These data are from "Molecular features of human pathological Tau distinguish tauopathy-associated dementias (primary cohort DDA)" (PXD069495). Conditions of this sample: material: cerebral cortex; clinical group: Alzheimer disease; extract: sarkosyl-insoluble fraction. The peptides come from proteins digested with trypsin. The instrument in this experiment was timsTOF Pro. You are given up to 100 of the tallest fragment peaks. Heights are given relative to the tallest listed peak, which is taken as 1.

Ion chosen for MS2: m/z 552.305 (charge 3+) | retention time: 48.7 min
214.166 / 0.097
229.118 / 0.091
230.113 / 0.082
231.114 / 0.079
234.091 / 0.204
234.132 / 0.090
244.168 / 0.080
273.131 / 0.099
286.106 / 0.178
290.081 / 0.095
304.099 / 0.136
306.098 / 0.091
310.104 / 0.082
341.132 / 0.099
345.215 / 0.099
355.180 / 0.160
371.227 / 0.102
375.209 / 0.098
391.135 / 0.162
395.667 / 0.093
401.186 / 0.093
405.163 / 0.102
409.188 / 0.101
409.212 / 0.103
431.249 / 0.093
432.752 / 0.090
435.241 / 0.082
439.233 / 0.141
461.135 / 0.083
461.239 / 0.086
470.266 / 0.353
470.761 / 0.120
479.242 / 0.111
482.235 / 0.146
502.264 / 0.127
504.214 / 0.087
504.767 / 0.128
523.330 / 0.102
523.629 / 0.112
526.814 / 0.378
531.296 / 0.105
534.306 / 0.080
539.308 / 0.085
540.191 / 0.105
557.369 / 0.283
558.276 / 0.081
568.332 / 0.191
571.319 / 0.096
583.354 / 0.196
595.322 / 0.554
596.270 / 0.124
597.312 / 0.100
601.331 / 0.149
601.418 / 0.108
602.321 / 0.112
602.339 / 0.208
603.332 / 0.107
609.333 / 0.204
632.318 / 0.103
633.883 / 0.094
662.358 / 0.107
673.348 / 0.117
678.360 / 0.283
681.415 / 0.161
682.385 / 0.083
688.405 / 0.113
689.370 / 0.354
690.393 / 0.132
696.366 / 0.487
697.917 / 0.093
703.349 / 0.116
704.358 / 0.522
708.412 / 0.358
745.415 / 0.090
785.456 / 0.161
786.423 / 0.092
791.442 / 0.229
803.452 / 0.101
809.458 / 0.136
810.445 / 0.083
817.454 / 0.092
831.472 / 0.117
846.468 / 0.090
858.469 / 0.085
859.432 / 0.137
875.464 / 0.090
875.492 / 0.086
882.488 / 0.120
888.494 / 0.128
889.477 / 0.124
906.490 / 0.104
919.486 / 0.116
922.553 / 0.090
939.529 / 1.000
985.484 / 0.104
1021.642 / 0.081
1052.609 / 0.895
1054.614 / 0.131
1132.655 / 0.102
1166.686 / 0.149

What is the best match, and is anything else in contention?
{"SC(+71.04)EVIIGSTHVLTPK": "99%"}

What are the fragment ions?
234.091 -> a2 | 244.168 -> y2 | 345.215 -> y3 | 371.227 -> int IIGS | 391.135 -> b3 | 432.752 -> y8-H2O++ | 470.266 -> y9++ | 526.814 -> y10++ | 557.369 -> y5 | 583.354 -> y11++ | 688.405 -> y13-H2O++ | 882.488 -> y8 | 939.529 -> y9 | 1052.609 -> y10

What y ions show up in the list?
y2, y3, y5, y8, y9, y10 and y11.

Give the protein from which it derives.
Syntaxin-binding protein 3 (STXBP3, O00186), residues 556 to 570.

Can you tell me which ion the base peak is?
mz=939.529; ion=y9; description=the last 9 residues (GSTHVLTPK), charge 1+